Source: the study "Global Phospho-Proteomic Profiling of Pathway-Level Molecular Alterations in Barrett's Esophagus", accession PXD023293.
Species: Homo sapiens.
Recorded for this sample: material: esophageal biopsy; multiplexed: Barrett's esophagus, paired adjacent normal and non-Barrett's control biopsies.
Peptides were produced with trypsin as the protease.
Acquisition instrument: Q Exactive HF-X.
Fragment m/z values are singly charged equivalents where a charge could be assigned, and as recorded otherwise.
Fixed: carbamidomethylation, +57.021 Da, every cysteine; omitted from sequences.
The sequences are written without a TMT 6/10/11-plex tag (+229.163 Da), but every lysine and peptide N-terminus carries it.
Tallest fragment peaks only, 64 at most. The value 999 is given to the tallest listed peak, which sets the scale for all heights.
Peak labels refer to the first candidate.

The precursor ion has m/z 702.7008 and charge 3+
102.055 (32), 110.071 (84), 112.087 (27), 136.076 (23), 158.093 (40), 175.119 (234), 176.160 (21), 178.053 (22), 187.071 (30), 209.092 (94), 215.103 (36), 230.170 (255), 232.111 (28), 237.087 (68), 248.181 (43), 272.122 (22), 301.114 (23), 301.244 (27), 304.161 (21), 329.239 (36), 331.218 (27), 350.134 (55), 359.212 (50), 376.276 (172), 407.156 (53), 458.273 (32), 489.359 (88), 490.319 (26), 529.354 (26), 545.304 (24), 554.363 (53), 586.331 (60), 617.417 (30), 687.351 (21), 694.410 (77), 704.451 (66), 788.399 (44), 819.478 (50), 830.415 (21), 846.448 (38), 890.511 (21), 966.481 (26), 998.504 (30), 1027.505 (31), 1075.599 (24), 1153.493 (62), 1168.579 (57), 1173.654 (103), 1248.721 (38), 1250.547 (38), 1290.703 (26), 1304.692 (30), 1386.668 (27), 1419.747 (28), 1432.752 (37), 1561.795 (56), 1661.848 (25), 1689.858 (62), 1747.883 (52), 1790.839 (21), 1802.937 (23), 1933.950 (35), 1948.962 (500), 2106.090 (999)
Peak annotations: immonium E (102.055); immonium R-NH3 (112.087); y1-NH3 (158.093); y1 (175.119); intact tag (230.170); y2 (304.161); a1 (331.218); b1 (359.212); y4 (545.304); b5 (687.351); y12-NH3++ (830.415); b7 (1173.654); y8 (1290.703); b8 (1304.692); y9 (1419.747); b9 (1432.752); b10 (1561.795); a11 (1661.848); b11 (1689.858); y13 (1747.883); b12 (1802.937); parent (2106.090)
Leading candidate: EAGAEEKMQEQLER
ID confidence: 99%
Lower-ranked matches: nothing close
Modified residues: only the fixed ones; Formula: C82[13C]8H150N22[15N]2O31S; Precursor error: -1.1 ppm; Intensity explained: 48%; Backbone bonds with an ion: 10 of 13; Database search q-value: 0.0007; Protein: Mitotic spindle assembly checkpoint protein MAD1 (MAD1L1, Q9Y6D9); Location: 117-130; Taxon: Homo sapiens; Neutral mass: 2105.081 Da; Residues the ladder does not order: A2-E5